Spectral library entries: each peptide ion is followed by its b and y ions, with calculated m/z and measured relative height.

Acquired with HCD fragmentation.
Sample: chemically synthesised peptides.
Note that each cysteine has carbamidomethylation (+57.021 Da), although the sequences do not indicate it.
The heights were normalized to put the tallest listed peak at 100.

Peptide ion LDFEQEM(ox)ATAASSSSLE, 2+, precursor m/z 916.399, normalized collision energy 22
148.060 33 y1
261.145 100 y2
348.177 37 y3
376.187 14 b3
435.209 24 y4
505.229 22 b4
522.241 26 y5
609.273 94 y6
633.288 26 b5
680.310 70 y7
751.347 60 y8
762.330 31 b6
852.395 41 y9
909.366 46 b7
923.432 27 y10
980.403 47 b8
1070.467 24 y11
1081.451 65 b9
1152.488 68 b10
1199.510 19 y12
1223.525 95 b11
1310.557 41 b12

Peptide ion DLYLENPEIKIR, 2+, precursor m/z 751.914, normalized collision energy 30
175.119 15 y1
229.118 60 b2
288.203 8 y2
378.242 2 y6++
392.182 83 b3
416.298 13 y3
435.264 3 y7++
499.785 3 y8++
505.266 17 b4
529.382 11 y4
556.327 25 y9++
634.308 14 b5
637.859 41 y10++
694.401 7 y11++
748.351 4 b6
755.477 100 y6
869.520 72 y7
998.563 82 y8
1111.647 53 y9
1274.710 15 y10

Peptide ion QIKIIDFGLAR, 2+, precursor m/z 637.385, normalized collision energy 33
175.119 12 y1
242.150 13 b2
246.156 3 y2
359.240 2 y3
370.245 3 b3
416.262 10 y4
483.329 7 b4
516.814 28 y9++
563.330 74 y5
573.356 3 y10++
596.413 2 b5
678.357 51 y6
711.440 2 b6
791.441 100 y7
858.508 1 b7
904.525 72 y8
915.530 1 b8
1032.620 60 y9
1145.704 1 y10

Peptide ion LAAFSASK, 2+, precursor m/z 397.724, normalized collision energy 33
147.113 20 y1
185.128 100 b2
234.145 38 y2
256.166 6 b3
305.182 21 y3
392.214 45 y4
539.282 33 y5
610.320 83 y6
681.357 66 y7

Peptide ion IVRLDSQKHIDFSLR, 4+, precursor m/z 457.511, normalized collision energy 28
175.119 3 y1
185.134 1 b3++
188.121 1 y3++
213.160 2 b2
261.655 1 y4++
288.203 3 y2
299.190 2 b5++
319.169 1 y5++
339.194 1 y8+++
342.706 1 b6++
359.877 1 b9+++
369.261 1 b3
375.235 11 y3
375.711 2 y6++
397.572 1 b10+++
410.891 16 y10+++
435.914 23 b11+++
444.240 11 y7++
482.345 1 b4
484.937 1 b12+++
486.928 1 y12+++
508.288 5 y8++
513.947 1 b13+++
522.303 20 y4
538.962 23 y13+++
539.312 30 b9++
551.642 1 b14+++
571.985 100 y14+++
572.317 90 y9++
595.854 2 b10++
597.372 10 b5
615.833 5 y10++
637.330 15 y5
653.367 5 b11++
673.347 1 y11++
684.404 1 b6
726.902 1 b12++
729.889 1 y12++
750.414 5 y6
770.418 1 b13++
812.462 1 b7
887.473 2 y7
940.557 2 b8

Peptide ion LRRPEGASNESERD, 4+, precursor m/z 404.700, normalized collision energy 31
134.045 2 y1
175.120 2 b4+++
210.098 1 y3++
213.650 1 b3++
253.614 2 y4++
262.177 1 b4++
270.192 1 b2
289.831 1 b8+++
290.146 18 y2
326.698 8 b5++
355.209 11 b6++
390.727 30 b7++
419.188 39 y3
426.294 2 b3
434.243 36 b8++
491.265 100 b9++
506.221 55 y4
555.786 10 b10++
635.263 5 y5
709.410 1 b6
780.448 1 b7

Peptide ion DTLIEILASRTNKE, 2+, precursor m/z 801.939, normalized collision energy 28
148.060 2 y1
217.082 19 b2
276.155 18 y2
330.166 99 b3
390.198 9 y3
443.250 58 b4
459.754 1 y8++
491.246 11 y4
516.296 6 y9++
572.293 79 b5
580.817 18 y10++
637.359 40 y11++
647.347 14 y5
685.377 49 b6
693.901 27 y12++
728.412 3 b13++
734.379 51 y6
744.425 19 y13++
798.461 17 b7
805.416 100 y7
869.498 7 b8
918.500 86 y8
956.530 2 b9
1031.584 52 y9
1112.631 10 b10
1160.627 81 y10
1213.679 7 b11
1273.711 19 y11
1327.722 11 b12
1386.795 1 y12

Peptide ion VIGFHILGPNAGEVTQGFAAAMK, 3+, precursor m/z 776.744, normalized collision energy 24
147.113 9 y1
213.160 11 b2
278.153 9 y2
349.190 13 y3
412.210 6 y8++
420.228 10 y4
462.734 14 y9++
467.779 2 b9++
491.265 11 y5
512.268 8 y10++
524.801 9 b10++
554.309 4 b5
560.319 19 b11++
588.830 17 b12++
605.300 2 y12++
638.333 13 y6
653.351 64 b13++
667.393 10 b6
695.354 68 y7
702.885 13 b14++
753.409 19 b15++
780.477 21 b7
817.438 3 b16++
823.413 37 y8
837.498 12 b8
845.949 6 b17++
919.483 2 b18++
924.461 100 y9
955.002 2 b19++
956.491 3 y19++
990.521 4 b20++
1023.529 39 y10
1026.039 2 b21++
1048.594 9 b10
1058.536 11 y21++
1119.631 12 b11
1152.572 8 y11
1176.652 8 b12
1209.593 11 y12
1280.630 2 y13
1305.695 26 b13
1404.763 11 b14

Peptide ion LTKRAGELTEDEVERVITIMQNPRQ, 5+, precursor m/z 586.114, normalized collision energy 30
147.076 15 y1
200.619 12 y3++
215.139 7 b2
257.640 3 y4++
303.178 4 y2
321.670 5 y5++
387.190 7 y6++
400.230 100 y3
435.264 5 b8++
485.788 8 b9++
514.273 94 y4
550.309 10 b10++
550.798 6 y9++
576.636 29 b15+++
600.332 6 y10++
607.822 19 b11++
609.658 57 b16+++
609.984 53 y15+++
642.332 84 y5
647.353 29 b17+++
672.344 19 b12++
681.036 60 b18+++
718.730 5 b19+++
721.878 5 b13++
773.372 24 y6
786.397 3 y20+++
786.399 3 b14++
864.450 4 b15++
869.520 4 b8
913.984 30 b16++
914.473 23 y15++
970.526 24 b17++
1021.050 49 b18++
1077.592 26 b19++
1143.112 9 b20++
1214.638 3 b11

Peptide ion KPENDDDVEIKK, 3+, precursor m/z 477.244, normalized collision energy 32
147.113 22 y1
194.650 3 y3++
226.155 16 b2
235.124 1 b4++
259.171 3 y4++
275.208 42 y2
292.637 5 b5++
308.705 25 y5++
350.151 7 b6++
355.198 10 b3
366.219 8 y6++
388.292 37 y3
407.664 6 b7++
423.732 4 y7++
469.241 10 b4
481.245 1 y8++
517.334 86 y4
538.267 2 y9++
584.267 30 b5
602.788 2 y10++
616.403 27 y5
642.309 6 b11++
651.315 40 y11++
699.294 29 b6
731.430 17 y6
814.321 100 b7
846.457 5 y7
913.390 11 b8
961.484 3 y8
1042.432 6 b9
1075.527 8 y9
1155.516 2 b10
1204.569 4 y10